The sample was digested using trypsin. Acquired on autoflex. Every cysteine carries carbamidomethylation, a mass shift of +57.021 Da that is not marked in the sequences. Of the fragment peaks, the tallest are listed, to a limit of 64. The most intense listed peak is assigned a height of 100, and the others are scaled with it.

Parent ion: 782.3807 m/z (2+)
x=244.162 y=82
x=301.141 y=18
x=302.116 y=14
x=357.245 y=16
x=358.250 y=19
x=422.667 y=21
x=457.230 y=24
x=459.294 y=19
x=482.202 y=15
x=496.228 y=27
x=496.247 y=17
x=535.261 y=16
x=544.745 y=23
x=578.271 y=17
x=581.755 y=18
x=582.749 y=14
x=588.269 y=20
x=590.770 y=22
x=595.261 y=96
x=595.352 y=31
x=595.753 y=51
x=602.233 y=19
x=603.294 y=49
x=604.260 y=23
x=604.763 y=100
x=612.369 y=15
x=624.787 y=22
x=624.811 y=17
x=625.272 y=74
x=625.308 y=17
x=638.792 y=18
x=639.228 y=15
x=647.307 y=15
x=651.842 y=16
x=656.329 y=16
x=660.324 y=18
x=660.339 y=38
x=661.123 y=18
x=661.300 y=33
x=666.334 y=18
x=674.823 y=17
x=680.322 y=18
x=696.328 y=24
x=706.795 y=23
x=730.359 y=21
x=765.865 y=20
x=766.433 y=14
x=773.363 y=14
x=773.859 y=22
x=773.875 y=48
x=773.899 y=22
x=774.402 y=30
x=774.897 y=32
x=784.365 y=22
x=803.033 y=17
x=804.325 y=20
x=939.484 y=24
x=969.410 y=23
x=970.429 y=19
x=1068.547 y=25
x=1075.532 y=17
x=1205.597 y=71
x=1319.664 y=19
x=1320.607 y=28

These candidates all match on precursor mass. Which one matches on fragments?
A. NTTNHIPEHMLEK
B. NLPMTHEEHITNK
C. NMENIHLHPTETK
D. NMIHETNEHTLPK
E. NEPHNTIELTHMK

Answer: D (NMIHETNEHTLPK).

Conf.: secure, 99%
Explained peaks:
* 244.162 = y2
* 357.245 = y3
* 496.228 = b4
* 595.261 = b10-H2O^2+
* 595.352 = y5
* 595.753 = b10-NH3^2+
* 603.294 = y10^2+
* 604.260 = b10^2+
* 625.272 = b5
* 773.363 = prec-H2O^2+
* 773.859 = prec-H2O^2+ 13C
* 773.875 = prec-NH3^2+
* 939.484 = y8
* 969.410 = b8
* 1068.547 = y9
* 1205.597 = y10
* 1320.607 = b11